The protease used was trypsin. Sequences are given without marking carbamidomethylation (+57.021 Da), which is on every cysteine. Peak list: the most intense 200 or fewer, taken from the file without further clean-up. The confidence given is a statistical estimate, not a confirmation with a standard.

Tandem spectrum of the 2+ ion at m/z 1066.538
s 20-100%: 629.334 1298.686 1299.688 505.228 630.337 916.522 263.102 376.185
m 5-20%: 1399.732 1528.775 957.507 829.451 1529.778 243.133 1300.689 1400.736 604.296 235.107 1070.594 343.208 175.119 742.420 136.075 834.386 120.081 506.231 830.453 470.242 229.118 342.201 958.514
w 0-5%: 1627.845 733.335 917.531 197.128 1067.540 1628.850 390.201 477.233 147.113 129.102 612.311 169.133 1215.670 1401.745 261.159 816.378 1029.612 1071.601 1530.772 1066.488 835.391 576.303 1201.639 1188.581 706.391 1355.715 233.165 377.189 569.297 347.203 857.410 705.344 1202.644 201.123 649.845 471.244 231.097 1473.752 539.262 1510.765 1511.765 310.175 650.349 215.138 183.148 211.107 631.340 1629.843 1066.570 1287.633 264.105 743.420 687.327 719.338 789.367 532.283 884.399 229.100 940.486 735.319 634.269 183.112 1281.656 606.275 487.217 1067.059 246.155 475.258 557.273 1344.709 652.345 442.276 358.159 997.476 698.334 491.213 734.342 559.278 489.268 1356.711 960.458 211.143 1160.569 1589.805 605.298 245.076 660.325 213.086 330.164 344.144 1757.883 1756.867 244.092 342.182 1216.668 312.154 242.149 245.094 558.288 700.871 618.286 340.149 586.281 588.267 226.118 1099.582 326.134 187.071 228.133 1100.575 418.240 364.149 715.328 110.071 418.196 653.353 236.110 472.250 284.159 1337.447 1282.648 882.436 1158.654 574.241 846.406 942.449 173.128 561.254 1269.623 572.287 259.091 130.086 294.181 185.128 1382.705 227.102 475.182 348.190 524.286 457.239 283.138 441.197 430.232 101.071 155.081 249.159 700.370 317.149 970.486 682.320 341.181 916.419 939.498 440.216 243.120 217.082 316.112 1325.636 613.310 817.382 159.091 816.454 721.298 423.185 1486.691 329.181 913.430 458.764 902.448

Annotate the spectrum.
y1 +R at 175.12, y2 +A at 246.16, y3 +T at 347.20, y4 +A at 418.24, y5 +G at 475.26, y6 +G at 532.28, y7 +P at 629.33, y8 +I at 742.42, y16 at 1627.85, b2 +DF at 263.10, b3 +I at 376.19, b4 +E at 505.23, y7-NH3 at 612.31, b4-H2O at 487.22, a2 at 235.11, a3 at 348.19, a4 at 477.23, int PGGA at 283.14, int FIE at 390.20, int ETPM[Oxidation] at 475.18, Q immonium at 101.07, F immonium at 120.08, a2 isotope at 236.11, b2 isotope at 264.11, b3 isotope at 377.19, b4 isotope at 506.23, y7-NH3 isotope at 613.31, y7 isotope at 630.34, y7 2nd isotope at 631.34, y8 isotope at 743.42, y16 isotope at 1628.85, y16 2nd isotope at 1629.84

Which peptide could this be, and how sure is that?
1) DFIEAETPM[Oxidation]LQVIPGGATAR - 98%